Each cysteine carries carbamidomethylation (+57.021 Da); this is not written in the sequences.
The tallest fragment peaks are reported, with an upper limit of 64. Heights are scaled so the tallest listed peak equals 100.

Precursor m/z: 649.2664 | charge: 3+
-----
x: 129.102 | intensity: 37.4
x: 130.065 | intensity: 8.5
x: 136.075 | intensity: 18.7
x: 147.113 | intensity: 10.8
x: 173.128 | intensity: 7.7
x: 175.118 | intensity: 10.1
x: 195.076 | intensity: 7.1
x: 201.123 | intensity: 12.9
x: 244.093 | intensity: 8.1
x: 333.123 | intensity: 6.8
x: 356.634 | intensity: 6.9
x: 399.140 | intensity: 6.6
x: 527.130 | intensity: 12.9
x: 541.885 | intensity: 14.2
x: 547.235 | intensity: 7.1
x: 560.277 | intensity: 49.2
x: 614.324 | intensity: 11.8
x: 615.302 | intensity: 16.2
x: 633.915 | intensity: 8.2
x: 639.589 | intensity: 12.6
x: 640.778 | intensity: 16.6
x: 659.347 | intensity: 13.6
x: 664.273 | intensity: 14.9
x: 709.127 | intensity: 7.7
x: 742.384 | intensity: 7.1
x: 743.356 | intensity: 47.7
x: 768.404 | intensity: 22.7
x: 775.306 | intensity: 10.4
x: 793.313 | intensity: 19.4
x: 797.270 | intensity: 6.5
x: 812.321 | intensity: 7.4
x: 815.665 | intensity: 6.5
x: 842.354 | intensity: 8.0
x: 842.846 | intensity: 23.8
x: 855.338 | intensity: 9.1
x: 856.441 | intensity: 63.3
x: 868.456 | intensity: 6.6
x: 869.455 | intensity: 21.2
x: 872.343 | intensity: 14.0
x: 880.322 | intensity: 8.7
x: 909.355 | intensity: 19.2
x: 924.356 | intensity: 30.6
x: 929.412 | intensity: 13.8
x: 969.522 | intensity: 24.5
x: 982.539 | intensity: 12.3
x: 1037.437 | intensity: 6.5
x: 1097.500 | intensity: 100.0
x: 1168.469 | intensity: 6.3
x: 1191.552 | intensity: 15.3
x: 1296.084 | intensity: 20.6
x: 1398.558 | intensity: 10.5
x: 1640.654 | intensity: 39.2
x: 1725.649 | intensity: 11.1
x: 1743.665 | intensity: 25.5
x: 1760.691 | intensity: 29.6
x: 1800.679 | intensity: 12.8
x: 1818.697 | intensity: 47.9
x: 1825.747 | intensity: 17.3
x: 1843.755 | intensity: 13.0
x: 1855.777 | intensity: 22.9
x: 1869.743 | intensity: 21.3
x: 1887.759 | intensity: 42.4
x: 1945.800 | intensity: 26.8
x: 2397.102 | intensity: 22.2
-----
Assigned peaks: nothing assigned
Possible identities: no peptide assigned
Neutral mass: 1944.777 Da

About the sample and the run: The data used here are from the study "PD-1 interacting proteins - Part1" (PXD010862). Taxonomy: Mus musculus. The sample: material: CD4+ effector T cells; extract: Strep-Tactin affinity purification of PD-1 complexes. Protease for the digest: trypsin. Instrument: Orbitrap Fusion Lumos. Note that fragments of known charge are reported as if singly charged.